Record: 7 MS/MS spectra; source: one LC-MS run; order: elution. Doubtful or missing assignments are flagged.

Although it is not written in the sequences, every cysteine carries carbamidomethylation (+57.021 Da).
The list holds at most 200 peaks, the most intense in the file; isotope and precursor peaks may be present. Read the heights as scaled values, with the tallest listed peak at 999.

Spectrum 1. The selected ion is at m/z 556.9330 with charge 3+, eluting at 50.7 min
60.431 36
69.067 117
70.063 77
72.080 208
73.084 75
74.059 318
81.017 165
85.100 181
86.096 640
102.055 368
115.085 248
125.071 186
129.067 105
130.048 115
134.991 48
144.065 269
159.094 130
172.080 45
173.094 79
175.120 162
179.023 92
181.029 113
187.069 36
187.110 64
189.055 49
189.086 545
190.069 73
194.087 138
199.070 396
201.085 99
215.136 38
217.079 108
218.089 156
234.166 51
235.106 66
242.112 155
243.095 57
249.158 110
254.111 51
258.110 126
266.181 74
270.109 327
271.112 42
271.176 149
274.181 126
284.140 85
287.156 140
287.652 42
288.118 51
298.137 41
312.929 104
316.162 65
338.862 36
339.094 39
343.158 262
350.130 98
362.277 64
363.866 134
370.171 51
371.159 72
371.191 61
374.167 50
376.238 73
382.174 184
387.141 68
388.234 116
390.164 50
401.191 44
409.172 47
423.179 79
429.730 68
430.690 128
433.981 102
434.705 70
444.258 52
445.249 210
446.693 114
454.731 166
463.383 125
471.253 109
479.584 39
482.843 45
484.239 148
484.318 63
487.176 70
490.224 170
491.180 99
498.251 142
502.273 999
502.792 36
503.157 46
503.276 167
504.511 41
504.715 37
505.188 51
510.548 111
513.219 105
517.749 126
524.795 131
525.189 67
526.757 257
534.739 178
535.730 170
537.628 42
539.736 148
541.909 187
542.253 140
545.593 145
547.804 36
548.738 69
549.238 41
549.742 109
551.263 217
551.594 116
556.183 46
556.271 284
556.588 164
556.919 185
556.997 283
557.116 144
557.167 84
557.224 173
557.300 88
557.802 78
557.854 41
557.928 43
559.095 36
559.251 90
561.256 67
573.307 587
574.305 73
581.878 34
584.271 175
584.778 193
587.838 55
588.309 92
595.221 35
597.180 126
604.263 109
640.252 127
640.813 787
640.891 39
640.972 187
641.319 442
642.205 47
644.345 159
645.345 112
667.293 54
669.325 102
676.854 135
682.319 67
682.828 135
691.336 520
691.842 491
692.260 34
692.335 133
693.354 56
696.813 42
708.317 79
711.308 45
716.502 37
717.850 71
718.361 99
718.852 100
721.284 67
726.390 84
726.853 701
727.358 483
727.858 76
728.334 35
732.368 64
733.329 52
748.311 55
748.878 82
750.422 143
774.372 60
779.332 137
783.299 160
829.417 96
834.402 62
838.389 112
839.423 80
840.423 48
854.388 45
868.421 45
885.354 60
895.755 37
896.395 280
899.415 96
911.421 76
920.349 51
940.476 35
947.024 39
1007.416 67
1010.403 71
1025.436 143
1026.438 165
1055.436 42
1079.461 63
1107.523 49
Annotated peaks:
mz,ion
72.080,Imm-V
74.059,Imm-T
86.096,Imm-L/I
129.067,AG internal
175.120,y1
189.086,a2
199.070,b2-18
215.136,TI internal
217.079,b2
270.109,b3-18
271.112,b3-18 iso1
287.156,y6^2
288.118,b3
371.159,b4-18
388.234,y3
445.249,y4
454.731,y9^2
484.239,b5-18
498.251,y10^2
502.273,y5
503.276,y5 iso1
517.749,y11-18^2
526.757,y11^2
573.307,y6
574.305,y6 iso1
584.271,y12^2
584.778,y12^2 iso1
640.813,y13^2
641.319,y13^2 iso1
644.345,y7
645.345,y7 iso1
682.828,y14-17^2
691.336,y14^2
691.842,y14^2 iso1
717.850,y15-18^2
726.853,y15^2
727.358,y15^2 iso1
727.858,y15^2 iso2
1007.416,b10-18
1025.436,b10
1026.438,b10 iso1
Sequence: DTATIDGSLEAAGGNVR and a sodium ion in place of a proton (+21.982 Da), position not fixed by the fragments [0.90]

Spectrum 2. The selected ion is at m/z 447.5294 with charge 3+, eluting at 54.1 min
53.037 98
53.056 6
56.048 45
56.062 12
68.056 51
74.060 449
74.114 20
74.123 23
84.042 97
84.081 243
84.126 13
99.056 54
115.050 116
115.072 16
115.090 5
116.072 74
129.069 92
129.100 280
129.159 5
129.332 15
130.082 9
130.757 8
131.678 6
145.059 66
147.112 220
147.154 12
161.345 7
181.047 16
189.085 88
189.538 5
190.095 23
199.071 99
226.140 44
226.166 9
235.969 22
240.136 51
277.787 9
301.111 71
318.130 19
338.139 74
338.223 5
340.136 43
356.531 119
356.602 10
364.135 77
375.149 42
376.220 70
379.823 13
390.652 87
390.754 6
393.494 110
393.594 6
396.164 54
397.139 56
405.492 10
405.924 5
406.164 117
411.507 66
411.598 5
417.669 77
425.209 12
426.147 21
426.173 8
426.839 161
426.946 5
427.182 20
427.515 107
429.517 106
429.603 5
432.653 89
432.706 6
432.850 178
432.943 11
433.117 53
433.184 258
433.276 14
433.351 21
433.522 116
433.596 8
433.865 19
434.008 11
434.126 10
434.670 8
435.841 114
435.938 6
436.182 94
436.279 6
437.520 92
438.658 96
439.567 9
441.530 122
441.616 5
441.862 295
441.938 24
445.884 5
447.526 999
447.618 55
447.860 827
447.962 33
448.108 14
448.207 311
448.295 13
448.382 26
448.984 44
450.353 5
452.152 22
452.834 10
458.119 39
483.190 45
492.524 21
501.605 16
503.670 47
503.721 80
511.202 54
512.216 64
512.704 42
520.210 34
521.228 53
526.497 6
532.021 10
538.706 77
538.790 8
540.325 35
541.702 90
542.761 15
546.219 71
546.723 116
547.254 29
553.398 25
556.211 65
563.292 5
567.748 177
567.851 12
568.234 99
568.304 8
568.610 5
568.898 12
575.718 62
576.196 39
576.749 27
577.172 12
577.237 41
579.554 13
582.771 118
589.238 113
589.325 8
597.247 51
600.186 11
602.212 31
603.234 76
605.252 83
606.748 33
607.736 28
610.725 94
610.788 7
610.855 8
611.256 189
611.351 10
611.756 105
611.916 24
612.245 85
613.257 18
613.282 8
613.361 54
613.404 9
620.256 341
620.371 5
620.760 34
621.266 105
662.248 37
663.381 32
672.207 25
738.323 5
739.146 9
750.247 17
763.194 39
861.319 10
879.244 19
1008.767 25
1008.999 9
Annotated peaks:
mz,ion
74.060,y1^2
84.081,Imm-K-17
129.100,y1-18
147.112,y1
189.085,b2
376.220,y3
441.530,precursor-18^3
447.526,precursor^3
447.860,precursor^3 iso1
567.748,y9-18^2
568.234,y9-17^2
576.749,y9^2
602.212,b5
611.256,y10-18^2
611.756,y10-18^2 iso1
620.256,y10^2
620.760,y10^2 iso1
Sequence: TSEVFTFDTQK + a calcium ion in place of two protons (+37.947 Da) (site open) [0.75]; else another sequence or form [0.25]

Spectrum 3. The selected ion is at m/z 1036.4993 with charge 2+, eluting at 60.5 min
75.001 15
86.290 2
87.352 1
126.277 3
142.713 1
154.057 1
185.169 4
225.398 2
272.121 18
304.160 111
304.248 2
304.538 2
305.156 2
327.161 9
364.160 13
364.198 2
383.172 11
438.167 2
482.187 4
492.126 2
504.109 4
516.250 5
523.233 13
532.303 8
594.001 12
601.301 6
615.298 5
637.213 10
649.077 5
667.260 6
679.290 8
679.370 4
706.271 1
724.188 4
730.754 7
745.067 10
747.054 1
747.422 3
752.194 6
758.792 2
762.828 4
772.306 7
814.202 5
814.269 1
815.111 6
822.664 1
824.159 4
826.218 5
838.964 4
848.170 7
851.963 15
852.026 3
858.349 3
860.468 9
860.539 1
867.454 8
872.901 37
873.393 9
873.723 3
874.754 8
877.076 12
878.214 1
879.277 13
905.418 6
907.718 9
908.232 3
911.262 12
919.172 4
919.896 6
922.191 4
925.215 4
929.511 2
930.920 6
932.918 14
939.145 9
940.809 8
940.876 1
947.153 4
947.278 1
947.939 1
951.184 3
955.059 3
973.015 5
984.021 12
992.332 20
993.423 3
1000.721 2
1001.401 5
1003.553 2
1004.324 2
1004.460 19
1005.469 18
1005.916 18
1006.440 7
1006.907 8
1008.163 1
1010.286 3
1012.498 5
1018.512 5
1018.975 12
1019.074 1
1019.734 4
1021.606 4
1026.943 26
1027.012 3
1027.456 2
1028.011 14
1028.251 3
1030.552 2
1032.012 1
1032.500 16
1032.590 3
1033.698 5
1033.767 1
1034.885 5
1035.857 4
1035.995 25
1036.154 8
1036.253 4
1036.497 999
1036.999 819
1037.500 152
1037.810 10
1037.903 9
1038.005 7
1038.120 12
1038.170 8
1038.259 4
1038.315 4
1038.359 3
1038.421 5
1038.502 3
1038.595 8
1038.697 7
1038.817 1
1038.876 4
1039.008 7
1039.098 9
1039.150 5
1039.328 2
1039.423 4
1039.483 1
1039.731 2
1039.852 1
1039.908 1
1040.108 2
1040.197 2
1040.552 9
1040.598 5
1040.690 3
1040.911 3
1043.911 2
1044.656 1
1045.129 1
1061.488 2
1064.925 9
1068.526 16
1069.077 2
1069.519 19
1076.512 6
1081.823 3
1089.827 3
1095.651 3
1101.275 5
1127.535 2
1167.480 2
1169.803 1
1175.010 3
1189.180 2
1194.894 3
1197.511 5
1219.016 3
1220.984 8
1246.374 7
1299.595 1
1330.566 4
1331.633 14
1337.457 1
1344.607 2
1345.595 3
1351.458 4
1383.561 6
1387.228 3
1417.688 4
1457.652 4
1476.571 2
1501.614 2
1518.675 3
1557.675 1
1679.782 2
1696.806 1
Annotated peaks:
mz,ion
304.160,y2
516.250,y4
615.298,y5
679.290,b7
1004.460,b10
1005.469,b10 iso1
1036.497,precursor^2
1036.999,precursor^2 iso1
1037.500,precursor^2 iso2
1038.005,precursor^2 iso3
1061.488,b11
1068.526,y10
1344.607,b14
1457.652,b15
Sequence: VLDGSGQPIDGGPEIVPDER + a sodium ion in place of a proton (+21.982 Da) (site open) [0.30]; else another sequence or form [0.70]

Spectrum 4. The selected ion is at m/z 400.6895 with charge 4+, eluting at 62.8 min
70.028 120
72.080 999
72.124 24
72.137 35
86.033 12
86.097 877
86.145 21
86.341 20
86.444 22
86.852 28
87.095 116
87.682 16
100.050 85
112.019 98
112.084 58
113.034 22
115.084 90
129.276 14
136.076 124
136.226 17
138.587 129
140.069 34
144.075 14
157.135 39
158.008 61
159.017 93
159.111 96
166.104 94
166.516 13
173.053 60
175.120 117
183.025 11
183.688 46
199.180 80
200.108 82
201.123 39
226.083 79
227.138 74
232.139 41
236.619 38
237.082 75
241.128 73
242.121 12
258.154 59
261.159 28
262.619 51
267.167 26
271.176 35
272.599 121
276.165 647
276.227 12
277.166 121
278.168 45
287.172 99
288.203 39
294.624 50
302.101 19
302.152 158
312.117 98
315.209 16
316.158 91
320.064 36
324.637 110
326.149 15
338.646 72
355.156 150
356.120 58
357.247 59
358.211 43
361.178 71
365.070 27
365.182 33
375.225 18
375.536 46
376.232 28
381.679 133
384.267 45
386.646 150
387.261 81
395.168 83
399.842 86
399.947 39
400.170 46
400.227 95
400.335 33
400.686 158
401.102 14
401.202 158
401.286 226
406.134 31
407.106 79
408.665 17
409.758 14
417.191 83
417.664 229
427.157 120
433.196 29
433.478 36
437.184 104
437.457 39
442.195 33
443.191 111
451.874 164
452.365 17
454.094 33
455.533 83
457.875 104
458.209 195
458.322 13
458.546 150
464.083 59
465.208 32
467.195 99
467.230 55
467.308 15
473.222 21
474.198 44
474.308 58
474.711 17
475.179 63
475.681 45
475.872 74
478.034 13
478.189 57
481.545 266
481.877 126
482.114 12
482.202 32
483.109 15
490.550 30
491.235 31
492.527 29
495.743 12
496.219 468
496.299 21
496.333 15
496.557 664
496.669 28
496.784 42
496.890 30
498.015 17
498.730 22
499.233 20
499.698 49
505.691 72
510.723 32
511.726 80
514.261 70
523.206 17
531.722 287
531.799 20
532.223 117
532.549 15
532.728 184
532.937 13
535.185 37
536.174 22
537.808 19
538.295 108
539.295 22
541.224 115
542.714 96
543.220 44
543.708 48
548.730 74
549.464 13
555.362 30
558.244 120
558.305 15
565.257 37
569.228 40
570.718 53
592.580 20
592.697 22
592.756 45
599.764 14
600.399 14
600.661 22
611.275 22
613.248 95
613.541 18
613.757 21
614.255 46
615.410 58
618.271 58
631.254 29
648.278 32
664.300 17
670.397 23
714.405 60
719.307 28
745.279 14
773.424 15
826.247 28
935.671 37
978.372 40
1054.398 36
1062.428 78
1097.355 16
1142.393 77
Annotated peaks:
mz,ion
72.080,Imm-V
86.097,Imm-L/I
136.076,Imm-Y
138.587,y2^2
175.120,y1
201.123,a2
258.154,y2-18
276.165,y2
277.166,y2 iso1
278.168,y2 iso2
358.211,y3-17
400.686,precursor^4
457.875,y11^3
465.208,b8-18^2
467.230,b4
496.219,y12^3
496.557,y12^3 iso1
496.890,y12^3 iso2
510.723,y8^2
531.722,b9^2
532.223,b9^2 iso1
538.295,y4
539.295,y4 iso1
558.244,y9-18^2
613.248,b10^2
1062.428,b9
Sequence: LDTHLTLDDYVTR, carrying a calcium ion in place of two protons (+37.947 Da) at an undetermined site [0.90]

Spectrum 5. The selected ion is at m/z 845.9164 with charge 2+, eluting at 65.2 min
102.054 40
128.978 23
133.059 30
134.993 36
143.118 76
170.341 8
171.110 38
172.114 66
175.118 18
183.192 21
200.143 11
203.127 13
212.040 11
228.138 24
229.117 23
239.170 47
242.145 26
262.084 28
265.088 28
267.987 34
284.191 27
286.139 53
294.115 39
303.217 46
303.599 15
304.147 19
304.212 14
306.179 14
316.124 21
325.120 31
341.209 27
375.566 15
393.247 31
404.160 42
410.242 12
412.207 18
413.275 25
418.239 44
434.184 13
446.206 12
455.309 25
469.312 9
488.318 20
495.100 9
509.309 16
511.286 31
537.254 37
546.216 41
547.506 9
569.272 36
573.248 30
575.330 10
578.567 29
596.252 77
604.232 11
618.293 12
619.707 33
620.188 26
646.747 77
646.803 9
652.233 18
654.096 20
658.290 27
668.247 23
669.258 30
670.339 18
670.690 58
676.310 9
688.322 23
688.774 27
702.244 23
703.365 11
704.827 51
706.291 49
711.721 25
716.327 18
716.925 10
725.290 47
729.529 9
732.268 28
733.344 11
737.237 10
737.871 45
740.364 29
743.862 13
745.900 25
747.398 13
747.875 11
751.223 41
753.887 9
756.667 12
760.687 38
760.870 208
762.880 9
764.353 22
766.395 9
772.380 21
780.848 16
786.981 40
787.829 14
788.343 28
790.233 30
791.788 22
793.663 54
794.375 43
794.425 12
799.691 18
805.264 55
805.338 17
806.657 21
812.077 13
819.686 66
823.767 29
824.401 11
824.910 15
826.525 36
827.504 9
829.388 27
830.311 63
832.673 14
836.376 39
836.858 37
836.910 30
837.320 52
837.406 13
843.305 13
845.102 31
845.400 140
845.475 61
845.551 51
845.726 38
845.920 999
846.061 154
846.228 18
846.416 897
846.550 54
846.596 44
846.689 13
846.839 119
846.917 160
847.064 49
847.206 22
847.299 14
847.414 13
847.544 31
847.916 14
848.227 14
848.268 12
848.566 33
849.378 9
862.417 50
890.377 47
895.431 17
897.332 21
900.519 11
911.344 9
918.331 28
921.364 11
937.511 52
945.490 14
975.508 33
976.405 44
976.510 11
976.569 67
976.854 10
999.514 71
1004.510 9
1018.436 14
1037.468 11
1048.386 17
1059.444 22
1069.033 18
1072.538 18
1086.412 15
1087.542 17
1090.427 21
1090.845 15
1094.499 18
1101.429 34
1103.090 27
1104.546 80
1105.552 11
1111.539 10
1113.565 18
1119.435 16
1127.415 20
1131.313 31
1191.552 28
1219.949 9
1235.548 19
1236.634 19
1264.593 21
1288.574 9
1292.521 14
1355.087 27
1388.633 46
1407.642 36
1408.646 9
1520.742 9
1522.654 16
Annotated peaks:
mz,ion
102.054,Imm-E
143.118,a2
171.110,b2
175.118,y1
284.191,b3
303.217,y2
418.239,y3
569.272,b6-18
618.293,y10^2
716.327,b7
747.398,y6
760.870,y13^2
836.910,precursor-18^2
837.406,precursor-18^2 iso1
845.920,precursor^2
846.416,precursor^2 iso1
862.417,y7
975.508,y8
976.510,y8 iso1
1059.444,b10
1087.542,y9-17
1104.546,y9
1105.552,y9 iso1
1388.633,b13
1407.642,y12
1408.646,y12 iso1
1520.742,y13
Sequence: AVLGDMELDDTLN[+0.9840]KR [0.90]
Modified residues: deamidation on N13
Formula: C70H119N19O27S
Precursor mass error: -3.6 ppm
Share of listed intensity explained: 37%
Residues the ladder does not order: A1-V2, G4-D5, T11-L12

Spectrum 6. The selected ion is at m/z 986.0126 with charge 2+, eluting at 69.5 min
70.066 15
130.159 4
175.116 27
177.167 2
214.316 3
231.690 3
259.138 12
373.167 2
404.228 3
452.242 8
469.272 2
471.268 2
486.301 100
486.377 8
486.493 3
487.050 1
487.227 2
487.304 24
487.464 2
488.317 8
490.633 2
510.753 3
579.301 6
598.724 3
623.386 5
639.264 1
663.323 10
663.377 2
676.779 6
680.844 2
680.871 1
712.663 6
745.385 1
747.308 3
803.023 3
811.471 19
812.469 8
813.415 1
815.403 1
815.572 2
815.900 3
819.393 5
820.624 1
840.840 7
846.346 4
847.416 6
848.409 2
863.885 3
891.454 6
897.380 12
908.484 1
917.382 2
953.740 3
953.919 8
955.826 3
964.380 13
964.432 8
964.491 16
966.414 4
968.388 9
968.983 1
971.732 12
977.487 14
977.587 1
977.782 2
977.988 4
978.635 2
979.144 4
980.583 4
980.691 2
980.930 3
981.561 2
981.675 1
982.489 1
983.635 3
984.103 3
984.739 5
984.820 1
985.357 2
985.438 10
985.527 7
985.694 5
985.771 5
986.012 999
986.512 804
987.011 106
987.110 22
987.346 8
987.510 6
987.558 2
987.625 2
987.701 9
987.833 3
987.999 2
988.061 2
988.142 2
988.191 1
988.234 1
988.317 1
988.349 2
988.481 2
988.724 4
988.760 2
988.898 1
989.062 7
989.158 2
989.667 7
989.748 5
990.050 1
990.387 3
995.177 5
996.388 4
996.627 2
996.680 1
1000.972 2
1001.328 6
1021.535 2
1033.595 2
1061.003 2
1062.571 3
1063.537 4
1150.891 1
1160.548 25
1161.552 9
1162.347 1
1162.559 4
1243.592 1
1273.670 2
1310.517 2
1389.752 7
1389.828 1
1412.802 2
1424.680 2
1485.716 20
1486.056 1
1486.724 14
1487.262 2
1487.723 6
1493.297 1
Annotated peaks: no assignments
Sequence: unassigned

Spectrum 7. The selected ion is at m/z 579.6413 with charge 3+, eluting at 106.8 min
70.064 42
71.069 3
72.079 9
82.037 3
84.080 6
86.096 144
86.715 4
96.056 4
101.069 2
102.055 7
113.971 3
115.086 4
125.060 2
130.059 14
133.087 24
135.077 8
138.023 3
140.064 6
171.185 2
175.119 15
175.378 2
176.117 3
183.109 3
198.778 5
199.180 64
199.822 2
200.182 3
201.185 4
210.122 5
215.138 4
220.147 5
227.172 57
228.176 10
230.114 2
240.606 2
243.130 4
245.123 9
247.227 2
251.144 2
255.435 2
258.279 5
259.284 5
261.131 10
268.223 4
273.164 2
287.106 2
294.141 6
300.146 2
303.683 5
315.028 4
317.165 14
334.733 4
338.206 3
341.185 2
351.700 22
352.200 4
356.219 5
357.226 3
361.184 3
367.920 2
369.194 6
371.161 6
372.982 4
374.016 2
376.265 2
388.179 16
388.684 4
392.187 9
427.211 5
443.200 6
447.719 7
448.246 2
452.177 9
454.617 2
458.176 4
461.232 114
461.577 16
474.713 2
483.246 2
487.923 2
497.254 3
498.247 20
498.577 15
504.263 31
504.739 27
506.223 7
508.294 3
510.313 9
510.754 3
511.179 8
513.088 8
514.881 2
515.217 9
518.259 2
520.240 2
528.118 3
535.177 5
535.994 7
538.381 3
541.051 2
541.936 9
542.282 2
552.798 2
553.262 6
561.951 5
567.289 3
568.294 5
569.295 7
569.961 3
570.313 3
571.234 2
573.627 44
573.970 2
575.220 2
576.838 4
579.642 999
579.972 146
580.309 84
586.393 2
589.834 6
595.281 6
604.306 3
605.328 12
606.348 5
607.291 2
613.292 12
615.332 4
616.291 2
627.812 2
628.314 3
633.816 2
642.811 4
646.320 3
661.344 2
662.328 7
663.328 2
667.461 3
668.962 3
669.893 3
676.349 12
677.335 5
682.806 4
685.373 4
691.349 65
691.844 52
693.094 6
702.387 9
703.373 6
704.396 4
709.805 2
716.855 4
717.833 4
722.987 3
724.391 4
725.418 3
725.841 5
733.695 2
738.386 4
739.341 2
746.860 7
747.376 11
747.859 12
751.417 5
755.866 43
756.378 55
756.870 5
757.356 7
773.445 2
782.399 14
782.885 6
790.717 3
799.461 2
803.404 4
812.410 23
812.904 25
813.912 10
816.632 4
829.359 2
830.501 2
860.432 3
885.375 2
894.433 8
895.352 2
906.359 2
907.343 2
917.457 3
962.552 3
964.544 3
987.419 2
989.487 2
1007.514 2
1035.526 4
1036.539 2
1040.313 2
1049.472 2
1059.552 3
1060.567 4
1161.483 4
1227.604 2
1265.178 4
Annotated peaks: no assignments
Sequence: none found

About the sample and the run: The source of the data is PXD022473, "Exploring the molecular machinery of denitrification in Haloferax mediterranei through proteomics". organism=Haloferax mediterranei ATCC 33500. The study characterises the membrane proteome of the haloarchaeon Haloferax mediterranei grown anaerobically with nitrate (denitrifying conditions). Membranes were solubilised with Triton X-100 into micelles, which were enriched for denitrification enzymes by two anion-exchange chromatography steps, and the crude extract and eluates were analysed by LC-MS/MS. Membrane pellet solubilised with Triton X-100, enriched by DEAE-Sepharose then Q-Sepharose; TCA precipitation, reduction, alkylation, trypsin in-solution digestion, C18 desalting; Agilent 1290 LC with AdvanceBio peptide mapping column, 6550 QTOF, positive ESI, Auto MS/MS top 20. Experimental condition: strain: R-4 (ATCC 33500); material: membrane fraction (detergent micelles); genotype: wild type; treatment: anaerobic with 50 mM nitrate (denitrifying); time: 6 days anaerobic incubation; medium: 20% salt water with 0.5% yeast extract; extract: Triton X-100 solubilised membrane proteins; method: reversed-phase peptide LC, positive ESI QTOF, Auto MS/MS. The proteins underwent trypsin digestion. Fragmentation | CID.